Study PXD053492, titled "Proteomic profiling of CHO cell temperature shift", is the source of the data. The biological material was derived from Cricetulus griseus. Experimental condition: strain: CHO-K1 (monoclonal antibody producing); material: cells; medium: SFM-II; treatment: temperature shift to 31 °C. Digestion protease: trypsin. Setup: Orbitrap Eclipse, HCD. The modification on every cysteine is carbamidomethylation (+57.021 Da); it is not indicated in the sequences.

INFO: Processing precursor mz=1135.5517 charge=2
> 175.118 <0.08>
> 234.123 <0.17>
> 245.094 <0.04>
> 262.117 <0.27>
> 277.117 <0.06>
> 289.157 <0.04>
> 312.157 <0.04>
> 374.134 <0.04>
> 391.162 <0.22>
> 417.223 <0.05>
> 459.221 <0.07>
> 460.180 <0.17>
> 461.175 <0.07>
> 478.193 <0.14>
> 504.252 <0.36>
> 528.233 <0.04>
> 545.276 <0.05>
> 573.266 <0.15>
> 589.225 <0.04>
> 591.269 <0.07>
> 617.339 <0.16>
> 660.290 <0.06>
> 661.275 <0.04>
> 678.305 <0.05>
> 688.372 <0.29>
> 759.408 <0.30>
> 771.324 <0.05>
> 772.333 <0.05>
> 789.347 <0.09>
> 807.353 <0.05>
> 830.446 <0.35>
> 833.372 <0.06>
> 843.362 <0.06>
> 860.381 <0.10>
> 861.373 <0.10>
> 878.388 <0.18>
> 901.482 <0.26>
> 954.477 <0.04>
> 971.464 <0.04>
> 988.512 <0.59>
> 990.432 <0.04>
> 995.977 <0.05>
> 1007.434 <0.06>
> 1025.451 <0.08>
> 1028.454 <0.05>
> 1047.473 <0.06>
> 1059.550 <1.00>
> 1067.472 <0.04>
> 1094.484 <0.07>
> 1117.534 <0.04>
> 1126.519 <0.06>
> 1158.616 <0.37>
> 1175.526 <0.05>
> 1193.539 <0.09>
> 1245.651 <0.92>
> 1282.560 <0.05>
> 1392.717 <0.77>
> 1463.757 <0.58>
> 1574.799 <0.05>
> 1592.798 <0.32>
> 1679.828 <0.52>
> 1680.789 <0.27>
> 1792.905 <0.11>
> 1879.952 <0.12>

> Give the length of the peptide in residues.
Residue count: 22.

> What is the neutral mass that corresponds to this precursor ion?
Take the m/z, subtract 1.00728, multiply what remains by 2, and you get 2269.089 Da.

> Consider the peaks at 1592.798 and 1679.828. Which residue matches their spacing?
Taking the difference yields 87.030, in agreement with serine (S), residue mass 87.032.

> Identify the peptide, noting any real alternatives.
NFESLSEAFSVASAAAALSQNR
Confidence in the match: very strong, 99%

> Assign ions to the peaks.
| m/z | ion |
|---|---|
| 175.118 | y1 |
| 234.123 | a2 |
| 245.094 | b2-17 |
| 262.117 | b2 |
| 277.117 | internal FE |
| 289.157 | y2 |
| 374.134 | b3-17 |
| 391.162 | b3 |
| 417.223 | y3 |
| 460.180 | b4-18 |
| 478.193 | b4 |
| 504.252 | y4 |
| 573.266 | b5-18 |
| 591.269 | b5 |
| 617.339 | y5 |
| 660.290 | b6-18 |
| 661.275 | b6-17 |
| 678.305 | b6 |
| 688.372 | y6 |
| 759.408 | y7 |
| 789.347 | b7-18 |
| 807.353 | b7 |
| 830.446 | y8 |
| 860.381 | b8-18 |
| 878.388 | b8 |
| 901.482 | y9 |
| 988.512 | y10 |
| 1007.434 | b9-18 |
| 1025.451 | b9 |
| 1059.550 | y11 |
| 1094.484 | b10-18 |
| 1158.616 | y12 |
| 1193.539 | b11-18 |
| 1245.651 | y13 |
| 1392.717 | y14 |
| 1463.757 | y15 |
| 1574.799 | y16-18 |
| 1592.798 | y16 |
| 1679.828 | y17 |
| 1792.905 | y18 |
| 1879.952 | y19 |